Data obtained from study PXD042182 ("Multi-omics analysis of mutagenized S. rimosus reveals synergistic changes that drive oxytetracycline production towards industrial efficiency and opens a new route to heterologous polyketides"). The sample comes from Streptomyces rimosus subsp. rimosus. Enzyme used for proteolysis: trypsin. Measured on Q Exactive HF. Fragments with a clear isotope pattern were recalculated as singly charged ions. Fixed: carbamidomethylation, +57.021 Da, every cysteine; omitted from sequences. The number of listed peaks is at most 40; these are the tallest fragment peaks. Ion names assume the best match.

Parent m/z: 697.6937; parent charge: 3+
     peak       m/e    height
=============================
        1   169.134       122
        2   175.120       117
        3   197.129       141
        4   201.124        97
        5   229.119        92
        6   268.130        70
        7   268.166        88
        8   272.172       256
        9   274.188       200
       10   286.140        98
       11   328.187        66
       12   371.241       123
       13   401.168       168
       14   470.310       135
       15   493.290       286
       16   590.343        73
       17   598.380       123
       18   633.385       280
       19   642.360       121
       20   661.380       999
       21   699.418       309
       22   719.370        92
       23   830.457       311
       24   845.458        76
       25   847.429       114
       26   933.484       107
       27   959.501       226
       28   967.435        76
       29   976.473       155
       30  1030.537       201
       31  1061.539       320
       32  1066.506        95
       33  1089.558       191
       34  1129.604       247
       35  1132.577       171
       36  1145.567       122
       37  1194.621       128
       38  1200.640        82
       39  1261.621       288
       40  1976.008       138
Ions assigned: 272.172 = y2 +RP, 371.241 = y3 +V, 470.310 = y4 +V, 699.418 = y6 +TQ, 830.457 = y7 +M, 959.501 = y8 +E, 1030.537 = y9 +A, 1145.567 = y10 +D, 493.290 = b5, 590.343 = b6 +P, 661.380 = b7 +A, 845.458 = b9 +PS, 1061.539 = b11 +TD, 1132.577 = b12 +A, 1261.621 = b13 +E, 1976.008 = b19, 633.385 = a7, 268.130 = int. PST-H2O, 286.140 = int. PST, 401.168 = int. PSTD
Sequence: RPAPAPAPSTDAEMTQVVRP (confidence 0.99)
Modified residues: none
Share of listed intensity explained: 65%
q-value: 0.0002
Protein match: Lipid II flippase FtsW (ftsW2, A0ABY3Z266)
Residues: 446-465
Order taken from the database: R1-A5, P8-S9, T15-Q16